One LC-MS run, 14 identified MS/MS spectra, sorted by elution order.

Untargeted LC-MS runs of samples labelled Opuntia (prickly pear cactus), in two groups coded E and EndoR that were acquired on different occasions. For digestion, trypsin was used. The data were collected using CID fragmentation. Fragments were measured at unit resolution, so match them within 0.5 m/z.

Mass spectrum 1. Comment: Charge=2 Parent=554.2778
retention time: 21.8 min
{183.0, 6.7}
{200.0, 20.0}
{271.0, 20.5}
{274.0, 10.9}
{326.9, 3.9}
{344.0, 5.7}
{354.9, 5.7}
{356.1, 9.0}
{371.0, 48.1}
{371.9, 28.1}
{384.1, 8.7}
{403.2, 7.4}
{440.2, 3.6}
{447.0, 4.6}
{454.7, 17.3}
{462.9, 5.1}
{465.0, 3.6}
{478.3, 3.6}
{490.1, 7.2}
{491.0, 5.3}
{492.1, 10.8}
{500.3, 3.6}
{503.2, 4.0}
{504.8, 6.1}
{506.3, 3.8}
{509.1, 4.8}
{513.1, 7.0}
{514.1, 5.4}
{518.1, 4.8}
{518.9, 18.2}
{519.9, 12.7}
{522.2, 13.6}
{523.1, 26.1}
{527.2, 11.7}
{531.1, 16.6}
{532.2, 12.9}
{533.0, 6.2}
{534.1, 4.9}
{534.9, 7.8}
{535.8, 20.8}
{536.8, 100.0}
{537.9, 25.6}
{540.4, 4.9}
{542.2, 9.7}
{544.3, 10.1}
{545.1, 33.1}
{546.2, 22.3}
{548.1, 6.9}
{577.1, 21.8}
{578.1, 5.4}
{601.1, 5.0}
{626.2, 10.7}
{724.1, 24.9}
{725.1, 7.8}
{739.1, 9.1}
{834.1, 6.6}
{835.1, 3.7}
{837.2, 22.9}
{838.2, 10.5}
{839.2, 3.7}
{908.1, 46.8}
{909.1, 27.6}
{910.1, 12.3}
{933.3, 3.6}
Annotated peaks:
mz,ion
274.0,y2
403.2,y3
490.1,y4
577.1,y5
724.1,y6
837.2,y7
908.1,y8
454.7,y8²⁺
518.9,y9²⁺
200.0,b2
271.0,b3
384.1,b4
531.1,b5
834.1,b8
933.3,b9
183.0,b2-NH3
513.1,b5-H2O
601.1,b6-NH3
356.1,a4
545.1,prec-H2O²⁺
578.1,y5 iso1
725.1,y6 iso1
835.1,b8 iso1
838.2,y7 iso1
909.1,y8 iso1
Best match: AQALM(ox)SSEVR
Reliability: secure, 99%
Lower-ranked matches: none close
Modified residues: oxidation on M5 | Bonds covered: 9 of 9 | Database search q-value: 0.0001 | Measured neutral mass: 1106.541 Da

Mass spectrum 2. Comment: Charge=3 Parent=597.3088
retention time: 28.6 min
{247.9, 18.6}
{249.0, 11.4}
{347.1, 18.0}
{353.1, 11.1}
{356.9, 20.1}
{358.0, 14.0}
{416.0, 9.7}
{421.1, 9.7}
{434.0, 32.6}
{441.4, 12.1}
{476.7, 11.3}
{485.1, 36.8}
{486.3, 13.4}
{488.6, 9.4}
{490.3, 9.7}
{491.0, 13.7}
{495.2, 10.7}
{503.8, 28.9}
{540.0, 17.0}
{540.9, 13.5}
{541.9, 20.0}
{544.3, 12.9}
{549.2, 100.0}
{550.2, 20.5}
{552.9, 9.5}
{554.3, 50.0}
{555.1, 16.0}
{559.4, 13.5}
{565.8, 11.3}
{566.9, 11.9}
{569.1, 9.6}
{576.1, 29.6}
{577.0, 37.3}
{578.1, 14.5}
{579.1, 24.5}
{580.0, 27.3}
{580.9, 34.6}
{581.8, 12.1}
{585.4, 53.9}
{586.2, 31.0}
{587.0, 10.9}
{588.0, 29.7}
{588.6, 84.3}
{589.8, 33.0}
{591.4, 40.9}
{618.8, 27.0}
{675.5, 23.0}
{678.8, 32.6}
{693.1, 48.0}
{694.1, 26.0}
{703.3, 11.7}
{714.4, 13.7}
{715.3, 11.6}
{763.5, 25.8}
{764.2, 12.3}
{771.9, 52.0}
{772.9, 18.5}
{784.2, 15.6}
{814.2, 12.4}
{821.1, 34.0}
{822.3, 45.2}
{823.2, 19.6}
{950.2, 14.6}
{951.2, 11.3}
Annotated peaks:
mz,ion
247.9,y2
434.0,y4
693.1,y6
347.1,y6²⁺
821.1,y7
503.8,y9²⁺
618.8,y11²⁺
675.5,y12²⁺
554.3,b5
784.2,b7
421.1,b8²⁺
485.1,b9²⁺
549.2,b10²⁺
678.8,b12²⁺
771.9,b14²⁺
822.3,b15²⁺
353.1,b3-NH3
591.4,prec-H2O³⁺
555.1,b5 iso1
694.1,y6 iso1
Best match: KQLALTEGQQVC(cam)GETK
Reliability: secure, 99%
Lower-ranked matches: none close
Modified residues: carbamidomethylation on C12 | Bonds covered: 9 of 15 | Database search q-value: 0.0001 | Measured neutral mass: 1788.905 Da

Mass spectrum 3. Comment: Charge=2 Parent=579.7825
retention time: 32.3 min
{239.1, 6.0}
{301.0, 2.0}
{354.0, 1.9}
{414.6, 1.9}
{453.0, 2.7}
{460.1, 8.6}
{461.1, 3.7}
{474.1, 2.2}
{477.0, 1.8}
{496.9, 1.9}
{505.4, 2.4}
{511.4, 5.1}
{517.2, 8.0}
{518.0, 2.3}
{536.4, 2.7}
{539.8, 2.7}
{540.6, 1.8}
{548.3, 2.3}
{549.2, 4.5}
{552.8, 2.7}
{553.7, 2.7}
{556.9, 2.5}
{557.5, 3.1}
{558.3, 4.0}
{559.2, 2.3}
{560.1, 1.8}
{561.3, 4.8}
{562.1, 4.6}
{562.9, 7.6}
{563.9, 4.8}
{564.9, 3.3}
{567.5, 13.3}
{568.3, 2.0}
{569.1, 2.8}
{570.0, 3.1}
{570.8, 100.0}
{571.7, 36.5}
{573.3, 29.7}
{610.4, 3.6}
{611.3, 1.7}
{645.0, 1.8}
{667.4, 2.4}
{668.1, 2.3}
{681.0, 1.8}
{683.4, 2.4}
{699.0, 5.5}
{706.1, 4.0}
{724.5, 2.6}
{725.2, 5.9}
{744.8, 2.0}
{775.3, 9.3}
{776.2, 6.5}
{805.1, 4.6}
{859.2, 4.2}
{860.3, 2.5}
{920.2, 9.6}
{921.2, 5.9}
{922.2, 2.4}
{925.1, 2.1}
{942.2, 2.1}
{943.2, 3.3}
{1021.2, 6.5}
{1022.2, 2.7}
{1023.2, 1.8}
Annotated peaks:
mz,ion
460.1,y4
706.1,y6
805.1,y7
920.2,y8
1021.2,y9
239.1,b2
453.0,b4
699.0,b6
570.8,prec-H2O²⁺
461.1,y4 iso1
921.2,y8 iso1
1022.2,y9 iso1
Best match: HTDVMDAITR
Reliability: probable, 95%
Lower-ranked matches: none close
Modified residues: none | Bonds covered: 5 of 9 | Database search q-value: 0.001 | Measured neutral mass: 1157.550 Da

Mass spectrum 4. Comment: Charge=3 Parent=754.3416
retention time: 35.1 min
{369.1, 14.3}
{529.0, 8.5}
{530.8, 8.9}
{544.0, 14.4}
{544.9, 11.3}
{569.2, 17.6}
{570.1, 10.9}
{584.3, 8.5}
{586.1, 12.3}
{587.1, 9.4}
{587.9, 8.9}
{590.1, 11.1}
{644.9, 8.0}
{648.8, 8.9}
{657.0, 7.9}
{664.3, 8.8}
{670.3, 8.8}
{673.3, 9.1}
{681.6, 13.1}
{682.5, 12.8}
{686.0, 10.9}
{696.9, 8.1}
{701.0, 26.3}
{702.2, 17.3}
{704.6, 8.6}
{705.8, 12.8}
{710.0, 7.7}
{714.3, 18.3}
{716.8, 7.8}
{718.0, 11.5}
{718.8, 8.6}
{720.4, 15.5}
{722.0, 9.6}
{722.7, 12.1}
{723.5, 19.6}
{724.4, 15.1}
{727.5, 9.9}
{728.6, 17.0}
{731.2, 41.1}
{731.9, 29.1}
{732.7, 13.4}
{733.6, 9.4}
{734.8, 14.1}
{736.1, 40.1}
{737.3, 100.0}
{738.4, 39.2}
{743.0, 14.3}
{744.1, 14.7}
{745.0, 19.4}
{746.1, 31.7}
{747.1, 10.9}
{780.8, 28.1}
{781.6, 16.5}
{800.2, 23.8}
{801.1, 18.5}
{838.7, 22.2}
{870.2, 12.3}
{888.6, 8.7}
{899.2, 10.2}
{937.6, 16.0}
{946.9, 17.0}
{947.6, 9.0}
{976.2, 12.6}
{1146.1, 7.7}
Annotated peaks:
mz,ion
369.1,y3
529.0,y4
586.1,y5
701.0,y6
800.2,y7
899.2,y8
870.2,y17²⁺
731.2,b15²⁺
780.8,b16²⁺
946.9,b19²⁺
657.0,y13-NH3²⁺
710.0,a7
681.6,b14²⁺ or y20-H2O³⁺
Best match: VTTYGESHGGGVGC(cam)VVDGC(cam)PPR
Reliability: probable, 90%
Lower-ranked matches: none close
Modified residues: carbamidomethylation on C14 and carbamidomethylation on C19 | Bonds covered: 7 of 21 | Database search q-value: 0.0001 | Measured neutral mass: 2260.003 Da

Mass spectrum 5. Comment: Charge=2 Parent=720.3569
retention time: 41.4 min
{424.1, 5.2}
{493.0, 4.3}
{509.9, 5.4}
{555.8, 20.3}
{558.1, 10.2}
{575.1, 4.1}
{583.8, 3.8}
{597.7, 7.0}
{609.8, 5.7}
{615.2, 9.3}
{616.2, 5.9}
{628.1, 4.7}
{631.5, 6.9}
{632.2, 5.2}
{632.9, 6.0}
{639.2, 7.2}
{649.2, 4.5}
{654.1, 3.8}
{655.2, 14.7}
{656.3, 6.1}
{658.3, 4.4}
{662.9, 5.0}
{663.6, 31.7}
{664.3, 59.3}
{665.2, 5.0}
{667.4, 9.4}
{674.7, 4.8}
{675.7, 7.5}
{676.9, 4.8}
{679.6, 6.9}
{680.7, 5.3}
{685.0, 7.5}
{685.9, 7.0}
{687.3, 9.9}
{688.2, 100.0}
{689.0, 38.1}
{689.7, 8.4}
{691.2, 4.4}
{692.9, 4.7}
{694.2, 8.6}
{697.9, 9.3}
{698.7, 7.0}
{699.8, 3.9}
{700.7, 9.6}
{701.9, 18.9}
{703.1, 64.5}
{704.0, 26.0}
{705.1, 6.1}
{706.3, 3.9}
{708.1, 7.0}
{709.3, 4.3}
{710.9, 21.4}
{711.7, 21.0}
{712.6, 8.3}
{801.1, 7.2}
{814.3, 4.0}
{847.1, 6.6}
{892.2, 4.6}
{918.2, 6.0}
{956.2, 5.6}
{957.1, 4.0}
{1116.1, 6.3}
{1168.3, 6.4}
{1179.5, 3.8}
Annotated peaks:
mz,ion
424.1,y3
639.2,y5
956.2,y8
615.2,y10²⁺
664.3,y11²⁺
688.2,b6
1179.5,b10
957.1,y8 iso1
Best match: IPLC(cam)GM(ox)ISQYNK
Reliability: probable, 90%
Lower-ranked matches: none close
Modified residues: carbamidomethylation on C4 and oxidation on M6 | Bonds covered: 7 of 11 | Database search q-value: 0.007 | Measured neutral mass: 1438.699 Da

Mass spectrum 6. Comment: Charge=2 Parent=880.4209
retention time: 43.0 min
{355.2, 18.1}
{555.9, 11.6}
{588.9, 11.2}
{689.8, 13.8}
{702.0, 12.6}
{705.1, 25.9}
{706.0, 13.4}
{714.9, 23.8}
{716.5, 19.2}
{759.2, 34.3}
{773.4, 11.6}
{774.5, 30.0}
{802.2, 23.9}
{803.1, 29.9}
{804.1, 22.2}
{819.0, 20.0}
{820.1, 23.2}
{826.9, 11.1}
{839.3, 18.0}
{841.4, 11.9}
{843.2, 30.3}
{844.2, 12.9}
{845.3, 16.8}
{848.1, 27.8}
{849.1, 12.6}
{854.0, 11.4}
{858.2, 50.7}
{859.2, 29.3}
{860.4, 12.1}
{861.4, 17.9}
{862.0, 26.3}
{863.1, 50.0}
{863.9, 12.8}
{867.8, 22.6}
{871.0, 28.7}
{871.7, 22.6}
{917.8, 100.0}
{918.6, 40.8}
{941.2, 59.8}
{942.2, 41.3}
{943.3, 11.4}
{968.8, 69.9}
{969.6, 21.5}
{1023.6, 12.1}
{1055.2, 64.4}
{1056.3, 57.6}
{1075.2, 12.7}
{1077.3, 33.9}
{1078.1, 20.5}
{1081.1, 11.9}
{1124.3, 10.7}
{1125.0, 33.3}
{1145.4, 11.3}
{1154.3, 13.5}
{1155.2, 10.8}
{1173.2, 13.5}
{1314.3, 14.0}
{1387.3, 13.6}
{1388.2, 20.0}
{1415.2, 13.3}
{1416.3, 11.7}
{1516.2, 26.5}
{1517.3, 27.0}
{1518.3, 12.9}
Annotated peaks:
mz,ion
714.9,y7
941.2,y9
1055.2,y10
1154.3,y11
1314.3,y12
1415.2,y13
705.1,b6
819.0,b7
1387.3,b13
588.9,b5-NH3
802.2,b7-NH3
871.0,prec-H2O²⁺
706.0,b6 iso1
942.2,y9 iso1
1155.2,y11 iso1
1416.3,y13 iso1
Best match: VNMTC(cam)VNPESGVVEPK
Reliability: secure, 99%
Lower-ranked matches: none close
Modified residues: carbamidomethylation on C5 | Bonds covered: 7 of 15 | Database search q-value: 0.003 | Measured neutral mass: 1758.827 Da

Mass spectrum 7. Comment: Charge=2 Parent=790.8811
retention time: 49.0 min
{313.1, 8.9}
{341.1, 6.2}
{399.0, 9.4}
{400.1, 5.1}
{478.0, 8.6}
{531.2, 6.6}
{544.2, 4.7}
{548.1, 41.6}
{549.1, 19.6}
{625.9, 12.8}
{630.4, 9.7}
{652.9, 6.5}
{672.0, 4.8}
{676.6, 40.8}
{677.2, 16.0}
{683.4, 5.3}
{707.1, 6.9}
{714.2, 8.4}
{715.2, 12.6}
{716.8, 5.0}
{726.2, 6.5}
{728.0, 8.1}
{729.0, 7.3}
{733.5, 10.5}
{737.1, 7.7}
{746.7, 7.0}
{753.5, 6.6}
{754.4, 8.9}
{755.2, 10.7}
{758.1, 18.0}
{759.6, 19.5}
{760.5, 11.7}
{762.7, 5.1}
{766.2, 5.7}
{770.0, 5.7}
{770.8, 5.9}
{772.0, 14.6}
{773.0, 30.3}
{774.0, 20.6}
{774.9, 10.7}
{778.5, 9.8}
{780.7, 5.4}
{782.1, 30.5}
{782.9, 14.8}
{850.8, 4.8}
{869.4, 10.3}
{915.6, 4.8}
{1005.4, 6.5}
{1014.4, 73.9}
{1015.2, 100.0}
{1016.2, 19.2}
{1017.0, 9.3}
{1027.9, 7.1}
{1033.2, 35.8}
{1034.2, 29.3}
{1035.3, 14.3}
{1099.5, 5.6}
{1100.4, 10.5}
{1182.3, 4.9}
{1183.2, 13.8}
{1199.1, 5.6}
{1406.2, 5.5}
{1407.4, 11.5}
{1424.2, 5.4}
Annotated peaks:
mz,ion
548.1,y4
1182.3,y9
399.0,b3
755.2,b6
1033.2,b8
1407.4,y11-NH3
1015.2,b8-H2O
782.1,prec-H2O²⁺
549.1,y4 iso1
1016.2,b8-H2O iso1
1034.2,b8 iso1
Best match: RIEC(cam)PVYDMIER
Reliability: probable, 90%
Lower-ranked matches: none close
Modified residues: carbamidomethylation on C4 | Bonds covered: 3 of 11 | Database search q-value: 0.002 | Measured neutral mass: 1579.748 Da

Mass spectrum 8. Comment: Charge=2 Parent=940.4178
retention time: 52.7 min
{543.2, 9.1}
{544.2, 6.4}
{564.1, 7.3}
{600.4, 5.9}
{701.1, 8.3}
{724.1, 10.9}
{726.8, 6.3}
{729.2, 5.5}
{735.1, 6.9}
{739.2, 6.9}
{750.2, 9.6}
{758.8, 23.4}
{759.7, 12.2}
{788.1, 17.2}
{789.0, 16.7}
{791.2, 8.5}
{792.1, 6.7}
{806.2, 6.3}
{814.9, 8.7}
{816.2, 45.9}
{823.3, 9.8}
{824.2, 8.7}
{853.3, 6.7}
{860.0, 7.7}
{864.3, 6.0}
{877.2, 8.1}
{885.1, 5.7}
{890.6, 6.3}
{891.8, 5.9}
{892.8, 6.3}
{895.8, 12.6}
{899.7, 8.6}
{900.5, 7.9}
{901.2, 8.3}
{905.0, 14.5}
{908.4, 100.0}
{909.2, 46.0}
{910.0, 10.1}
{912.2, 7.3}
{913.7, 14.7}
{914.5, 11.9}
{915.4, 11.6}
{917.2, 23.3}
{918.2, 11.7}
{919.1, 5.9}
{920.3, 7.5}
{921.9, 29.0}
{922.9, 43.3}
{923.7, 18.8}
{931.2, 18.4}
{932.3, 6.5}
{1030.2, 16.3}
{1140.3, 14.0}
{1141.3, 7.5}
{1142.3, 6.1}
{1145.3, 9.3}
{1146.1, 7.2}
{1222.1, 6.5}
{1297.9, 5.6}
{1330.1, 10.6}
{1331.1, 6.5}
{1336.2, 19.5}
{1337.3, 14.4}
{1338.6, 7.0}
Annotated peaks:
mz,ion
564.1,y4
701.1,y5
788.1,y6
917.2,y7
1030.2,y8
1145.3,y9
758.8,y12²⁺
823.3,y13²⁺
735.1,b6
931.2,prec-H2O²⁺
918.2,y7 iso1
1146.1,y9 iso1
Best match: SFEWGQDLESHEM(ox)LR
Reliability: secure, 99%
Lower-ranked matches: none close
Modified residues: oxidation on M13 | Bonds covered: 8 of 14 | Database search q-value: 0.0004 | Measured neutral mass: 1878.821 Da

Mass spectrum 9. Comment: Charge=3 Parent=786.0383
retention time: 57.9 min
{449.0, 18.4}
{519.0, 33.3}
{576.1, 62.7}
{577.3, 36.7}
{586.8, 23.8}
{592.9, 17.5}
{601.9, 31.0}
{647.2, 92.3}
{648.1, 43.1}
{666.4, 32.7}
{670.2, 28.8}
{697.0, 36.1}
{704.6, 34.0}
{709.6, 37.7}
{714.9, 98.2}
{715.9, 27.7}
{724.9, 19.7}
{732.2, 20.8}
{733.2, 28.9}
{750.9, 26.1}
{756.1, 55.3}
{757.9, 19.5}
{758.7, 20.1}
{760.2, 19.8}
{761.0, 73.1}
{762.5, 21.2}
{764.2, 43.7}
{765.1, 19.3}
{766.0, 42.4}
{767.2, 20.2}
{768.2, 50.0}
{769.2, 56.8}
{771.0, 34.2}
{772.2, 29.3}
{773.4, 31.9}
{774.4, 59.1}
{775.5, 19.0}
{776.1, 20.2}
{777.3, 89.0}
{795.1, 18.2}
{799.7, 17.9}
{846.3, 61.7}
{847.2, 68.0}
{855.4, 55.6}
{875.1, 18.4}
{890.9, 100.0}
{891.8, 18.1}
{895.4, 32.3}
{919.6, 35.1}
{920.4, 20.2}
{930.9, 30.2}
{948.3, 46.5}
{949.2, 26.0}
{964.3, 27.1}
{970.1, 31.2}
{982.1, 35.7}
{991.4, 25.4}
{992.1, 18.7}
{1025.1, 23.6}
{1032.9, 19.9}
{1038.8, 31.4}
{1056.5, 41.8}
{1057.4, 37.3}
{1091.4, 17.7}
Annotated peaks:
mz,ion
576.1,y6
647.2,y7
760.2,y8
601.9,y12²⁺
666.4,y13²⁺
732.2,y14²⁺
895.4,y17²⁺
855.4,b16²⁺
890.9,b17²⁺
919.6,b18²⁺
948.3,b19²⁺
991.4,b20²⁺
1091.4,b22²⁺
648.1,y7 iso1
Best match: NDPPSGNIVMEPEDTLAGGSISR
Reliability: probable, 90%
Lower-ranked matches: none close
Modified residues: none | Bonds covered: 11 of 22 | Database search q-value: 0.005 | Measured neutral mass: 2355.093 Da

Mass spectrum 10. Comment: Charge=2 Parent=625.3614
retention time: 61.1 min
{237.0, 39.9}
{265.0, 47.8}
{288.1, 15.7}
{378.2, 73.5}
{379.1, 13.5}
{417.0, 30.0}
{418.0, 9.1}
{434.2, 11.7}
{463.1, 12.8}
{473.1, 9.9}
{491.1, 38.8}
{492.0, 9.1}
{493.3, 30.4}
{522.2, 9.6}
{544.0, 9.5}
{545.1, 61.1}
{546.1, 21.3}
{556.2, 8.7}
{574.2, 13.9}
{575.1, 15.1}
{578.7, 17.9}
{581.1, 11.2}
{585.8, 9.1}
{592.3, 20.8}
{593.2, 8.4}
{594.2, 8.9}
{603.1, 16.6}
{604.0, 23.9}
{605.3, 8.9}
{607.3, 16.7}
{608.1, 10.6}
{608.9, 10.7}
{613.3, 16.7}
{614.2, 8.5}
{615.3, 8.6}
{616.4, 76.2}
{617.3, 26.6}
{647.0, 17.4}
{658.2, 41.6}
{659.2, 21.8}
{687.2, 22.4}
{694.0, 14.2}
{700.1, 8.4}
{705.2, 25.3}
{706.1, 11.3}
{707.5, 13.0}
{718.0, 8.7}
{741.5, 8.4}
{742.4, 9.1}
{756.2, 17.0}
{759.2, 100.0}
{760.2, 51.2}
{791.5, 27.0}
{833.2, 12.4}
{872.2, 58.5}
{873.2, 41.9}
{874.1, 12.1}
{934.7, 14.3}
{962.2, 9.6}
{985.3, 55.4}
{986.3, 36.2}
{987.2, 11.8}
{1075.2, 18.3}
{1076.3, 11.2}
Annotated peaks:
mz,ion
288.1,y2
417.0,y3
545.1,y4
658.2,y5
759.2,y6
872.2,y7
985.3,y8
493.3,y8²⁺
265.0,b2
378.2,b3
491.1,b4
592.3,b5
705.2,b6
833.2,b7
962.2,b8
1075.2,b9
473.1,b4-H2O
574.2,b5-H2O
687.2,b6-H2O
237.0,a2
463.1,a4
616.4,prec-H2O²⁺
379.1,b3 iso1
418.0,y3 iso1
492.0,b4 iso1
546.1,y4 iso1
593.2,b5 iso1
659.2,y5 iso1
706.1,b6 iso1
760.2,y6 iso1
873.2,y7 iso1
986.3,y8 iso1
1076.3,b9 iso1
Best match: TYLLTLQEIR
Reliability: secure, 99%
Lower-ranked matches: none close
Modified residues: none | Bonds covered: 8 of 9 | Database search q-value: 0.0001 | Measured neutral mass: 1248.708 Da

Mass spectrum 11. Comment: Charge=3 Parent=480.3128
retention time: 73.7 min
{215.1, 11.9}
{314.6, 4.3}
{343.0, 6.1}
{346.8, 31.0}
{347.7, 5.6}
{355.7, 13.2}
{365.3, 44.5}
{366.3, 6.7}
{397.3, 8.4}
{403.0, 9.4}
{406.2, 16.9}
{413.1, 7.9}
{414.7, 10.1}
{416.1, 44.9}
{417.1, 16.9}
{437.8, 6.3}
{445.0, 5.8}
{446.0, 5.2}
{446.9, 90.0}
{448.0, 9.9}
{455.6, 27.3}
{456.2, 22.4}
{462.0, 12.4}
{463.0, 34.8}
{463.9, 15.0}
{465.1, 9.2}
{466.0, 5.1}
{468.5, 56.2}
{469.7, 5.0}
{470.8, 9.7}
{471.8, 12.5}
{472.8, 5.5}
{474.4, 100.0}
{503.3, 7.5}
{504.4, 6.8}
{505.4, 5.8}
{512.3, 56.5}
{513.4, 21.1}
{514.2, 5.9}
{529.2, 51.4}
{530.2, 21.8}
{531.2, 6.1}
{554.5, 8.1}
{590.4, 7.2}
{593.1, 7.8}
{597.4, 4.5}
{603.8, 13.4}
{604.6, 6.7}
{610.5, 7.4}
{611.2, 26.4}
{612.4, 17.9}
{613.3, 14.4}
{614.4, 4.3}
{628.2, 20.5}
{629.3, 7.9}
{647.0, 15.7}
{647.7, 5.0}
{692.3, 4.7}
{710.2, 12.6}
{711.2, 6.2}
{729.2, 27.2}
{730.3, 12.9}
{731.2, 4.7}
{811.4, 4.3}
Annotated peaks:
mz,ion
416.1,y4
529.2,y5
628.2,y6
314.6,y6²⁺
729.2,y7
365.3,y7²⁺
414.7,y8²⁺
215.1,b2
413.1,b4
611.2,b6
710.2,b7
355.7,b7²⁺
811.4,b8
455.6,b9²⁺
512.3,b10²⁺
590.4,b12²⁺
647.0,b13²⁺
603.8,y12-H2O²⁺
346.8,b7-H2O²⁺
446.9,b9-H2O²⁺
474.4,prec-H2O³⁺
417.1,y4 iso1
530.2,y5 iso1
629.3,y6 iso1
711.2,b7 iso1
730.3,y7 iso1
Best match: LTVVPTVTVLGVIK
Reliability: secure, 99%
Lower-ranked matches: none close
Modified residues: none | Bonds covered: 9 of 13 | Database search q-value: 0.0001 | Measured neutral mass: 1437.917 Da

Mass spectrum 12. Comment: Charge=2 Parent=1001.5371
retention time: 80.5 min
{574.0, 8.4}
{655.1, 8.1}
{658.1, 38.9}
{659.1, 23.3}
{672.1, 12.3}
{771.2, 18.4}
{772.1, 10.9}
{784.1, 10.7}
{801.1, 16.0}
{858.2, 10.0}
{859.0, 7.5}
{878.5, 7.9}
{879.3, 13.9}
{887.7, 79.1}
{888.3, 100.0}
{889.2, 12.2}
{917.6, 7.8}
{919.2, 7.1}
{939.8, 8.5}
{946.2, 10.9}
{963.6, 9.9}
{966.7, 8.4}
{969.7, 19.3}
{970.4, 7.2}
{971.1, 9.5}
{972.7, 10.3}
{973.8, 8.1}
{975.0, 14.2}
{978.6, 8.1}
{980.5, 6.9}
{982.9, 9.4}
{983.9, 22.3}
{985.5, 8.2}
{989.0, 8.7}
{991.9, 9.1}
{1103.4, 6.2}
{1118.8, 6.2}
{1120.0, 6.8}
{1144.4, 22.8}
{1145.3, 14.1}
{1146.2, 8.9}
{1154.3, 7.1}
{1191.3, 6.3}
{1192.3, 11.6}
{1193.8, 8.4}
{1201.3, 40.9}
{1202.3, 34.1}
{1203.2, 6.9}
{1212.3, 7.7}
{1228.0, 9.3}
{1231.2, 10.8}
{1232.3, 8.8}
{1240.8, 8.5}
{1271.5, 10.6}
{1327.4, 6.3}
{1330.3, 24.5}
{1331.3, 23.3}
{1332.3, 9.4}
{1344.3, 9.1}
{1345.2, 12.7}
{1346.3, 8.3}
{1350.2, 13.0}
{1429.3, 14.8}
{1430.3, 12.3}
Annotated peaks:
mz,ion
658.1,y6
771.2,y7
1144.4,y10
1201.3,y11
1330.3,y12
888.3,y16²⁺
672.1,b6
801.1,b7
858.2,b8
1231.2,b11
655.1,b6-NH3
784.1,b7-NH3
1327.4,b12-NH3
772.1,y7 iso1
1145.3,y10 iso1
1202.3,y11 iso1
1232.3,b11 iso1
1331.3,y12 iso1
Best match: LNPTFVEGPFELPLSSVR
Reliability: probable, 90%
Lower-ranked matches: none close
Modified residues: none | Bonds covered: 6 of 17 | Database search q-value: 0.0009 | Measured neutral mass: 2001.060 Da

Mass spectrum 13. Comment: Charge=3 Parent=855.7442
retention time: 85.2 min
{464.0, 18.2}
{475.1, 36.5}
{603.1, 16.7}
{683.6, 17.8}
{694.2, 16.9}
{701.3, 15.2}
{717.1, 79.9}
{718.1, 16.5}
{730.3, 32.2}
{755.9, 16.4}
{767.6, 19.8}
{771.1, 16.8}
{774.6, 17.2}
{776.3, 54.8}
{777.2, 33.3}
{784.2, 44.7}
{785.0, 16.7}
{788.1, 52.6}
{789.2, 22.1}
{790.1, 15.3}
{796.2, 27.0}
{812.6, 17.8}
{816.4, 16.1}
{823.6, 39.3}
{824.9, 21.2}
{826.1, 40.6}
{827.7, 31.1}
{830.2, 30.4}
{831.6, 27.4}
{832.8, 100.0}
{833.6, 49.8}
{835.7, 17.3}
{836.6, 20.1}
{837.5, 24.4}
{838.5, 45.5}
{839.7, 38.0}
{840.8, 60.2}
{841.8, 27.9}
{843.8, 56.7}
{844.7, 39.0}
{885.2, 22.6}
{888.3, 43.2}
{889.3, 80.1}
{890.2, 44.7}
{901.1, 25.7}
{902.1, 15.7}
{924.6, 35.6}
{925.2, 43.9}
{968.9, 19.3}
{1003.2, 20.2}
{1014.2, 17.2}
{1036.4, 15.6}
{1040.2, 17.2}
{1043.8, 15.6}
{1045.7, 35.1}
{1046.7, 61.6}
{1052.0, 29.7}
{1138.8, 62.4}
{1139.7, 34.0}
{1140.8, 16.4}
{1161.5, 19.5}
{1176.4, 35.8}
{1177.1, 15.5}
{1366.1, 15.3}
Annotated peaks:
mz,ion
475.1,y3
603.1,y4
717.1,y5
788.1,y6
1014.2,y8
683.6,b13²⁺
776.3,b14²⁺
889.3,b16²⁺
925.2,b17²⁺
1045.7,b19²⁺
1138.8,b20²⁺
832.8,y13²⁺ or b15²⁺
901.1,y7 or b9
718.1,y5 iso1
789.2,y6 iso1
Best match: LIGWGTSADGEDYWLLANQWNR
Reliability: probable, 90%
Lower-ranked matches: none close
Modified residues: none | Bonds covered: 7 of 21 | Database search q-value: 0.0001 | Measured neutral mass: 2564.211 Da

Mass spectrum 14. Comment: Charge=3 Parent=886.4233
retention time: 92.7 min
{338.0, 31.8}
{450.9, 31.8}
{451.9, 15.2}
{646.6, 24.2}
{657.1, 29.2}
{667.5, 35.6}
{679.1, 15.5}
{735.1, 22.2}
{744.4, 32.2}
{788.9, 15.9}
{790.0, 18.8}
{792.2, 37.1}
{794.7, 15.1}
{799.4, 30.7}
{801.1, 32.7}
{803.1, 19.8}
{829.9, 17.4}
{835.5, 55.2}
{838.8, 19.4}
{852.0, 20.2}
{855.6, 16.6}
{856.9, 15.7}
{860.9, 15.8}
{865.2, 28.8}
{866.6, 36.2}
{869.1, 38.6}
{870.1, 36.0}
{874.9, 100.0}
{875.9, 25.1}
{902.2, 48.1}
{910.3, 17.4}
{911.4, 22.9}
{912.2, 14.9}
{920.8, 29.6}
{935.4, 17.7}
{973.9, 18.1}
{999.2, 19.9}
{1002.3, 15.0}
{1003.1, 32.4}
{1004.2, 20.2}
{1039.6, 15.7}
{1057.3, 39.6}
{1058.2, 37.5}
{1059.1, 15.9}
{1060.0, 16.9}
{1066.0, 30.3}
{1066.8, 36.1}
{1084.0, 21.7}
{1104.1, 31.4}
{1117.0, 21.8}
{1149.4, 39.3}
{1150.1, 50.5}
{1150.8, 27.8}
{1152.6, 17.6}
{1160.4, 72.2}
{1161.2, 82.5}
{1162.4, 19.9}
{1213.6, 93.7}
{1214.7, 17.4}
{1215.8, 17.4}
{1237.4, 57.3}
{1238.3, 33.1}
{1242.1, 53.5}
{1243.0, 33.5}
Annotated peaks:
mz,ion
338.0,y2
450.9,y3
910.3,y7
1057.3,y8
679.1,y11²⁺
799.4,y13²⁺
999.2,y17²⁺
1150.8,y20²⁺
902.2,b8
744.4,b14²⁺
801.1,b15²⁺
874.9,b16²⁺
1104.1,b20²⁺
1160.4,b21²⁺
1242.1,b22²⁺
865.2,b16-H2O²⁺
735.1,y12²⁺ or b14-H2O²⁺
Best match: DLESSEQLSAQIGELFDESQIYR
Reliability: secure, 99%
Lower-ranked matches: none close
Modified residues: none | Bonds covered: 11 of 22 | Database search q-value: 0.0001 | Measured neutral mass: 2656.248 Da